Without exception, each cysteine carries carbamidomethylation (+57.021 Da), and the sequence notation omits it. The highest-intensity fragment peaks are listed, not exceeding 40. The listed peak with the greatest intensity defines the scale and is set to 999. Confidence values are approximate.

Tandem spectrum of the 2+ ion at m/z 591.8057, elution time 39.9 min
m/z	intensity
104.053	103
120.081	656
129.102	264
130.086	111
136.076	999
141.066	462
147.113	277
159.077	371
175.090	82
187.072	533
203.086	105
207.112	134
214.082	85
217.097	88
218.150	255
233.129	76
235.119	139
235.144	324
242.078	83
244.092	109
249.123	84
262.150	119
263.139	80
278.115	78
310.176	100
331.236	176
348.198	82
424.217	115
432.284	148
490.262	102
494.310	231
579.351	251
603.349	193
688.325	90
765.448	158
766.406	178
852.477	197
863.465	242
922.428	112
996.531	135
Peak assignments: 120.081 is Imm-F, 187.072 is b2, 159.077 is a2, 147.113 is y1, 129.102 is y1-H2O, 218.150 is y2, 579.351 is y5, 852.477 is y8, 331.236 is y3, 765.448 is y7, 432.284 is y4, 996.531 is y10, 130.086 is y1-NH3, 244.092 is b3, 490.262 is y10-NH3++, 249.123 is int FT
Call: ADGSSSVFTLAK
Reliability: 99%
Runners-up: n/a
Elemental formula: C51H83N13O19 | Theoretical neutral mass: 1181.5928 Da | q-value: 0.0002 | Protein match: Membrane protein insertase YidC (yidC, S6A9A8) | Neutral mass: 1181.597 Da | Stretches of unproven order: A1-D2, S6-V7

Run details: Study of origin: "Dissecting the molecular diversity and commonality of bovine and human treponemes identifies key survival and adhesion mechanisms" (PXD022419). Sample conditions: organism: Treponema pedis; material: cell pellet. Enzyme used for proteolysis: trypsin. The instrument was Q Exactive.